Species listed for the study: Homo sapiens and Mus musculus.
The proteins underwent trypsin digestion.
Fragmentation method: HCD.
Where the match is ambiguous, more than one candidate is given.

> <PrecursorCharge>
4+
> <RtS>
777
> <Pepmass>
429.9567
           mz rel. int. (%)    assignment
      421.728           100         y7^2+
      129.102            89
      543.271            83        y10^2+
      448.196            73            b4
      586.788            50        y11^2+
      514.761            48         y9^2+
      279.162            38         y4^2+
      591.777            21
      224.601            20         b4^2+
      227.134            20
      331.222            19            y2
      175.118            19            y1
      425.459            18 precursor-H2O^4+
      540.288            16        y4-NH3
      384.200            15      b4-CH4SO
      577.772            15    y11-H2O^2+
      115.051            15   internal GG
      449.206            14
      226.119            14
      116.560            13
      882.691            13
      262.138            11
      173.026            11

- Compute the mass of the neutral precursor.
  1715.798 Da, found by subtracting 1.00728 from the m/z and multiplying the difference by 4.

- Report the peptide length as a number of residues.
  16 residues long.

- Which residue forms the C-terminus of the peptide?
  The residue is arginine (R).

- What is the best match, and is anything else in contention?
  SRM[+15.9949]GPSGGEGVEPERR
Assignment confidence: 0.99

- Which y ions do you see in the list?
  y1, y2, y4, y7, y9, y10 and y11.

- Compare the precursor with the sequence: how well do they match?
  Taking 429.9575 as the calculated m/z, the error equals -1.9 ppm.

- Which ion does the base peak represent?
  The ion y7^2+ gives the peak at m/z 421.728; it corresponds to the last 7 residues (GVEPERR), charge 2+.

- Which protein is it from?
  LIM and SH3 domain protein 1 (Lasp1, Q61792, Mus musculus), residues 129 to 144.